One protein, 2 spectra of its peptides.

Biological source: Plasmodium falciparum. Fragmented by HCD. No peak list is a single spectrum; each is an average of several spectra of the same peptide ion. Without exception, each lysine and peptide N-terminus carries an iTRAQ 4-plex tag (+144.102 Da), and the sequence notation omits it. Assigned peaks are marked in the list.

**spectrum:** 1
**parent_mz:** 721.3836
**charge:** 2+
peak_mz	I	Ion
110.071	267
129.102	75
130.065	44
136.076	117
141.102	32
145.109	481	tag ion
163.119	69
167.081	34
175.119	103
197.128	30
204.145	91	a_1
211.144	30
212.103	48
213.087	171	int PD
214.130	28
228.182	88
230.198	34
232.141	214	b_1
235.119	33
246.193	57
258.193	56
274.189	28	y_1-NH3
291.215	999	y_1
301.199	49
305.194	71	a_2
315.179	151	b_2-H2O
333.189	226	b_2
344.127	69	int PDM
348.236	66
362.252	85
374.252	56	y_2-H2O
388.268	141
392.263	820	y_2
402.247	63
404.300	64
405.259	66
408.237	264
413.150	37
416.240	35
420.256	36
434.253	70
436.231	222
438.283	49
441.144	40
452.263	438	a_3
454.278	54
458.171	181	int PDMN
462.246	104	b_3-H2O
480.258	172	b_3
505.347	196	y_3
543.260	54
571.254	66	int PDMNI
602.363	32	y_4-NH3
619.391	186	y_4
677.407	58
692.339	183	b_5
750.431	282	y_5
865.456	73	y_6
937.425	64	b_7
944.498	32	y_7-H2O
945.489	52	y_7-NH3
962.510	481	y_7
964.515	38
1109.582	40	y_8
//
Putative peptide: STFPDMNITK, 99%

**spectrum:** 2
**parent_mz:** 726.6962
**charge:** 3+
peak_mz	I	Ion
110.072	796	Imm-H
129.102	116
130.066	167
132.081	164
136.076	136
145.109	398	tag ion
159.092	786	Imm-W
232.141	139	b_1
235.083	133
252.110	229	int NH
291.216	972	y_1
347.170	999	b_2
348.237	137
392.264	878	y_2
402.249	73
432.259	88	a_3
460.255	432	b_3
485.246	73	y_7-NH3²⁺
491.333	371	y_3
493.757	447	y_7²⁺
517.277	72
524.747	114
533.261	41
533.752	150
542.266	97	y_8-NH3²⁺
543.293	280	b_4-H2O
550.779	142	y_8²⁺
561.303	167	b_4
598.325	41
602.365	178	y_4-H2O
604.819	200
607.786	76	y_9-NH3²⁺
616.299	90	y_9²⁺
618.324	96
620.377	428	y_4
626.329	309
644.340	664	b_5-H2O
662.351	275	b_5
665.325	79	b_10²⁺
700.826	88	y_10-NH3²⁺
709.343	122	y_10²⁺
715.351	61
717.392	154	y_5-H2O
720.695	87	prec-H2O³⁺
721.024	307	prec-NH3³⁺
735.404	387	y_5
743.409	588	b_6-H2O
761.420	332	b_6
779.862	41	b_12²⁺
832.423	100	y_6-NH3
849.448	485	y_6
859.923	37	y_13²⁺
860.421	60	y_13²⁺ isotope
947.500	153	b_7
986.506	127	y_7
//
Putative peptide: SDITTVWMNHNDEVTK, 99%

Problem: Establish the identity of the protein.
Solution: GMP synthase [glutamine-hydrolyzing] (GMPS, Q8IJR9).

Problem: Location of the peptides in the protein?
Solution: SDITTVWMNHNDEVTK (161-176), STFPDMNITK (306-315).

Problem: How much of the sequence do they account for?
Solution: Coverage: 26 of 555 residues, 5%.